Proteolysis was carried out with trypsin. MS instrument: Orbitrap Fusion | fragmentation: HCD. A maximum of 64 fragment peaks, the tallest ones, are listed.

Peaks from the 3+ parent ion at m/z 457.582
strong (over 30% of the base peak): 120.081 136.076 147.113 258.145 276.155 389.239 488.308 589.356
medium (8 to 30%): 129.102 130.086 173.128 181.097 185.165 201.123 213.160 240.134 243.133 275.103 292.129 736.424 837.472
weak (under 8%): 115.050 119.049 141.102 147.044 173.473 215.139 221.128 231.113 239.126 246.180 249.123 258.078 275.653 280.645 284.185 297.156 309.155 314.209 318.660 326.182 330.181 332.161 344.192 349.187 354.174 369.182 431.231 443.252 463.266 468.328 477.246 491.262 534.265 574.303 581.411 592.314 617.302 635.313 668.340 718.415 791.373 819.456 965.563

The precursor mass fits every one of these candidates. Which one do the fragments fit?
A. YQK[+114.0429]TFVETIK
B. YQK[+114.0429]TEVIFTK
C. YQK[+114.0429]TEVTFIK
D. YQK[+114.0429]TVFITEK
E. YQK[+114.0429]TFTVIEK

E = YQK[+114.0429]TFTVIEK.

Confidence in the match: secure
Peaks accounted for:
120.081 → imm(F)
129.102 → y1-H2O
130.086 → y1-NH3
136.076 → imm(Y)
147.113 → y1
173.128 → internal TV-CO
185.165 → internal VI-CO
201.123 → internal TV
213.160 → internal VI
215.139 → internal IE-CO
221.128 → internal TF-CO
231.113 → internal TF-H2O
243.133 → internal IE
249.123 → internal TF
258.145 → y2-H2O
275.103 → b2-NH3
276.155 → y2
292.129 → b2
309.155 → b4-H2O++
314.209 → internal TVI
326.182 → internal K[+114.0429]T-H2O
344.192 → internal K[+114.0429]T
389.239 → y3
443.252 → internal TVIE
488.308 → y4
491.262 → internal K[+114.0429]TF
534.265 → b3
589.356 → y5
617.302 → b4-H2O
635.313 → b4
718.415 → y6-H2O
736.424 → y6
819.456 → y7-H2O
837.472 → y7